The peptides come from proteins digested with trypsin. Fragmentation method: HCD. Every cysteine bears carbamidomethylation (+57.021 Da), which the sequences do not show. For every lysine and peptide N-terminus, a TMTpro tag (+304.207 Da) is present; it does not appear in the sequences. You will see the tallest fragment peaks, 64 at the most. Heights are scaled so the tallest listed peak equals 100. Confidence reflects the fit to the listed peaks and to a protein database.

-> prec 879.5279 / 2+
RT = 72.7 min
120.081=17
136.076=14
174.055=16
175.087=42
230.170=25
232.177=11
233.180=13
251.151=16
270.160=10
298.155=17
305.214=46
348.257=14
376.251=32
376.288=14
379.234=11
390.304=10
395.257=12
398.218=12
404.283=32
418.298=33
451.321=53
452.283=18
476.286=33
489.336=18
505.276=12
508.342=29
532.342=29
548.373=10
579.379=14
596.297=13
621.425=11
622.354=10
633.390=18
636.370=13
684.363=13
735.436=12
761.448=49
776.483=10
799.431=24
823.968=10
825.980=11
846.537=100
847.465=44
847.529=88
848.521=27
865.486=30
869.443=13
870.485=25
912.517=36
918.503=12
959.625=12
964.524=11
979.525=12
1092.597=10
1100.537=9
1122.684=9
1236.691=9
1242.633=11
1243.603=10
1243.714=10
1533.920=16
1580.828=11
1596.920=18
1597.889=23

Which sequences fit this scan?
ALM(ox)YIPQLGK
Probability correct: 99%

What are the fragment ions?
imm(Y) (136.08); cleaved tag (305.21); a1 (348.26); b1 (376.25); y1 (451.32); b2 (489.34); y2 (508.34); y3 (621.43); b3 (636.37); b4-CH4SO (735.44); b4 (799.43); y5 (846.54); precursor-CH4SO^2 (847.53); b5-CH4SO (848.52); b5 (912.52); y6 (959.63); y7 (1122.68)

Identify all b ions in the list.
b1, b2, b3, b4 and b5.

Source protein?
HECT domain E3 ubiquitin protein ligase 4 (Hectd4, E9Q2E4), residues 2118 to 2127.

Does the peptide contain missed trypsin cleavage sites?
There are none.

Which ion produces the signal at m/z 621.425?
Identity of m/z 621.425: y3 - the last 3 residues (LGK), charge 1+.